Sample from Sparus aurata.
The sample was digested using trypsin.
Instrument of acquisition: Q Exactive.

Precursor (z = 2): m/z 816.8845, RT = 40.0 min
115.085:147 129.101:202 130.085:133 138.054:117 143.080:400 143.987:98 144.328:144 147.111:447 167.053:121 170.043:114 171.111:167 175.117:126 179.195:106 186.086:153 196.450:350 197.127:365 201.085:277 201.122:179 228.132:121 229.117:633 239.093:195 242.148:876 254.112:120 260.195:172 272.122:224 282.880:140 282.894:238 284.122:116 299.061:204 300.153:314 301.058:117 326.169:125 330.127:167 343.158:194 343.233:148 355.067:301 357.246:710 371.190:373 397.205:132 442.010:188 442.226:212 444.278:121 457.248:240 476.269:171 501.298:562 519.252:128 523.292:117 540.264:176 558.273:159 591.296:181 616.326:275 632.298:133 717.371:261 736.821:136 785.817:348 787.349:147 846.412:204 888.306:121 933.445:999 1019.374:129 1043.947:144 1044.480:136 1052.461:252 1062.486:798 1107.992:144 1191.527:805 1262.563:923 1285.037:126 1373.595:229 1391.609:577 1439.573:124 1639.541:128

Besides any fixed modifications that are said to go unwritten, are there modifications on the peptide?
None.

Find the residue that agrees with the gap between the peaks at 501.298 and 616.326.
Difference 115.028, in line with aspartate (D) (residue mass 115.027).

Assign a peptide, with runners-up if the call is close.
AAVEAEESETDGSPIK
Confidence in the match: confident

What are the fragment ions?
y1 +K = 147.111 | y2 +I = 260.195 | y3 +P = 357.246 | y4 +S = 444.278 | y5 +G = 501.298 | y6 +D = 616.326 | y7 +T = 717.371 | y8 +E = 846.412 | y9 +S = 933.445 | y10 +E = 1062.486 | y11 +E = 1191.527 | y12 +A = 1262.563 | y13 +E = 1391.609 | b2 +AA = 143.080 | b3 +V = 242.148 | b4 +E = 371.190 | b5 +A = 442.226 | y1-18 = 129.101 | y1-17 = 130.085 | y10-18 = 1044.480 | y13-18 = 1373.595 | a2 = 115.085 | int AV = 171.111 | int EA = 201.085 | int VE-28 = 201.122 | int VE = 229.117 | int AVE = 300.153 | int EAE = 330.127

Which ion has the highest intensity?
You are looking at y9 at m/z 933.445, which corresponds to the last 9 residues (SETDGSPIK), charge 1+.

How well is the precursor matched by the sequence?
The computed m/z is 816.8836; the error is therefore +1.1 ppm.

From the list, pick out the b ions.
b2, b3, b4 and b5.

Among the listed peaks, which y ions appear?
y1, y2, y3, y4, y5, y6, y7, y8, y9, y10, y11, y12 and y13.